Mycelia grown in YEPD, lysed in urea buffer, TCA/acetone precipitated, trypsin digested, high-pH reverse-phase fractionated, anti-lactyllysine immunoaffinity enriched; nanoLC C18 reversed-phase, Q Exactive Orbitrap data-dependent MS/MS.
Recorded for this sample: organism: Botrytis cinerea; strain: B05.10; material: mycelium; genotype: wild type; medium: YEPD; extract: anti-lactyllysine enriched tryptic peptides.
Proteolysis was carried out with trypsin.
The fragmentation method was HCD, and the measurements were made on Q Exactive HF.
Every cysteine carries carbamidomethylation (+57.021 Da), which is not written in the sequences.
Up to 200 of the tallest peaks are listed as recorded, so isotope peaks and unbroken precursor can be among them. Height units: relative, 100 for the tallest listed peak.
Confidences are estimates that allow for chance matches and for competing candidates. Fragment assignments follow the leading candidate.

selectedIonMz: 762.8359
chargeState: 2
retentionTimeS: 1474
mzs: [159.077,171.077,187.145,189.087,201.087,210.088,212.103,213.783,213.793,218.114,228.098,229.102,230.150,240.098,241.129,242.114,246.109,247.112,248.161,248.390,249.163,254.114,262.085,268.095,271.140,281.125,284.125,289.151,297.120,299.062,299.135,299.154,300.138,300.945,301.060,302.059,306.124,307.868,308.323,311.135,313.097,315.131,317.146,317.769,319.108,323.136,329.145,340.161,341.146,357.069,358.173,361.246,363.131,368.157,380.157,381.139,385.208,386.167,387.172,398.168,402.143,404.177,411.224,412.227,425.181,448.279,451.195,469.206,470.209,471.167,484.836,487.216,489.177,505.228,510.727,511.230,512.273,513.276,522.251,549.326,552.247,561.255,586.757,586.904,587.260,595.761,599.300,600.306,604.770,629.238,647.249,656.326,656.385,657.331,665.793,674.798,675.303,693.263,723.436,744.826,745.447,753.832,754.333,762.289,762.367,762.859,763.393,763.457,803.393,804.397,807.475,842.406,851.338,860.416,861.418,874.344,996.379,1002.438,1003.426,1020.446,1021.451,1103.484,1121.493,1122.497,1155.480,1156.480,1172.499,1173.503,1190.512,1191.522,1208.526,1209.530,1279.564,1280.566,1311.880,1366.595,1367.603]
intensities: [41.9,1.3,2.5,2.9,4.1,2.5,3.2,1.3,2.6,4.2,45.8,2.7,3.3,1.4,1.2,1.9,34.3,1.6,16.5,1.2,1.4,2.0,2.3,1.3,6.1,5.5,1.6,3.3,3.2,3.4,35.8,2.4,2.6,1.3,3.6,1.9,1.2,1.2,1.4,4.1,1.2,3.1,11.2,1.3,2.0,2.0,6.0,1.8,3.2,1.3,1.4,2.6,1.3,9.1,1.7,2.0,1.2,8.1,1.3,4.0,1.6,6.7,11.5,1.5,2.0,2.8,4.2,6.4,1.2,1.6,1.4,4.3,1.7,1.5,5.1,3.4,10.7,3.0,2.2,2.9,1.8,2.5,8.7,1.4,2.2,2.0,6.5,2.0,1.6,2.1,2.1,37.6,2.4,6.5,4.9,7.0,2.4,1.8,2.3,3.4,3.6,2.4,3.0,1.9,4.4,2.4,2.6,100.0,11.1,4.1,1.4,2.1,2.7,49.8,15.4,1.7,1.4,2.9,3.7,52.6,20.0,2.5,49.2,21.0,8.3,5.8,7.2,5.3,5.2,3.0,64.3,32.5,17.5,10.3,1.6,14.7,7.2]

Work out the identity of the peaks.
159.077  b2
171.077  int ST-H2O
189.087  int ST
218.114  a3
228.098  b3-H2O
229.102  b3-H2O 13C
230.150  y2-H2O
246.109  b3
247.112  b3 13C
248.161  y2
249.163  y2 13C
262.085  int TC
289.151  a4
299.135  b4-H2O
300.138  b4-H2O 13C
317.146  b4
319.108  int TCG
386.167  b5-H2O
387.172  b5-H2O 13C
404.177  b5
411.224  y3
412.227  y3 13C
487.216  b6-H2O
505.228  b6
510.727  y9(2+)
511.230  y9(2+) 13C
512.273  y4
513.276  y4 13C
552.247  y10-H2O(2+)
561.255  y10(2+)
595.761  y11-H2O(2+)
599.300  y5
600.306  y5 13C
604.770  y11(2+)
647.249  b7-H2O
656.326  y6
657.331  y6 13C
674.798  y13-H2O(2+)
675.303  y13-H2O(2+) 13C
753.832  prec-H2O(2+)
754.333  prec-H2O(2+) 13C
803.393  y7
804.397  y7 13C
842.406  y8-H2O
851.338  b9-H2O
860.416  y8
861.418  y8 13C
1002.438  y9-H2O
1003.426  y9-NH3
1020.446  y9
1021.451  y9 13C
1103.484  y10-H2O
1121.493  y10
1122.497  y10 13C
1190.512  y11-H2O
1191.522  y11-H2O 13C
1208.526  y11
1209.530  y11 13C
1279.564  y12
1280.566  y12 13C
1366.595  y13
1367.603  y13 13C

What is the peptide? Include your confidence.
SASASTCGFGSTYTK [0.99]

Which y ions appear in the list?
y2, y3, y4, y5, y6, y7, y8, y9, y10, y11, y12 and y13.

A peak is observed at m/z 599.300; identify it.
What appears at m/z 599.300 is y5, namely the last 5 residues (STYTK), charge 1+.

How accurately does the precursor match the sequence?
By calculation the m/z is 762.8354, which means an error of +0.7 ppm.